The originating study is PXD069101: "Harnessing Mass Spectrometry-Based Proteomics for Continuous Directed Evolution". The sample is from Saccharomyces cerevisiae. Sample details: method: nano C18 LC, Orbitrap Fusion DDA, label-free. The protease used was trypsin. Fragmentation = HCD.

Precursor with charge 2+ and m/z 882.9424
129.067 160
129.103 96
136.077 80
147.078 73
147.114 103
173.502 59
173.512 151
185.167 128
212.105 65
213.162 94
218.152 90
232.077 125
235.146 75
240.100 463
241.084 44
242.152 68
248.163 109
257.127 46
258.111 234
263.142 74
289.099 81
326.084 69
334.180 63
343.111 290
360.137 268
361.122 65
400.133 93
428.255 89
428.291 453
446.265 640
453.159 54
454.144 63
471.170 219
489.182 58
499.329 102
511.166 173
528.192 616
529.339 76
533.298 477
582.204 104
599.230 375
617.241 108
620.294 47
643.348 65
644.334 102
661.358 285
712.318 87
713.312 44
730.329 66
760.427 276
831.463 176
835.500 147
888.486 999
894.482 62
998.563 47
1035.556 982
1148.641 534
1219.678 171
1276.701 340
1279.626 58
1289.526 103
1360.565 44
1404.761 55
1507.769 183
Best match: EQCQGALFGAVQSPTTK (near certain)
Molecular formula: C75H121N21O26S; Monoisotopic mass: 1763.8512 Da; Matched intensity: 77%; Taxon: Saccharomyces cerevisiae; Order not shown by the fragments: E1-Q2, P14-T15
Peak annotations:
m/z 129.067: GA internal
m/z 129.103: y1-H2O
m/z 147.114: y1
m/z 232.077: QC internal
m/z 240.100: b2-H2O
m/z 241.084: b2-NH3
m/z 242.152: GAL internal
m/z 248.163: y2
m/z 257.127: QGA internal
m/z 258.111: b2
m/z 289.099: CQG internal
m/z 343.111: b3-H2O
m/z 360.137: QCQ internal
m/z 361.122: b3
m/z 428.255: y4-H2O
m/z 446.265: y4
m/z 471.170: b4-H2O
m/z 489.182: b4
m/z 528.192: b5-H2O
m/z 533.298: y5
m/z 599.230: b6-H2O
m/z 617.241: b6
m/z 643.348: y6-H2O
m/z 644.334: y6-NH3
m/z 661.358: y6
m/z 712.318: b7-H2O
m/z 730.329: b7
m/z 760.427: y7
m/z 831.463: y8
m/z 888.486: y9
m/z 1035.556: y10
m/z 1148.641: y11
m/z 1219.678: y12
m/z 1276.701: y13
m/z 1404.761: y14
m/z 1507.769: y15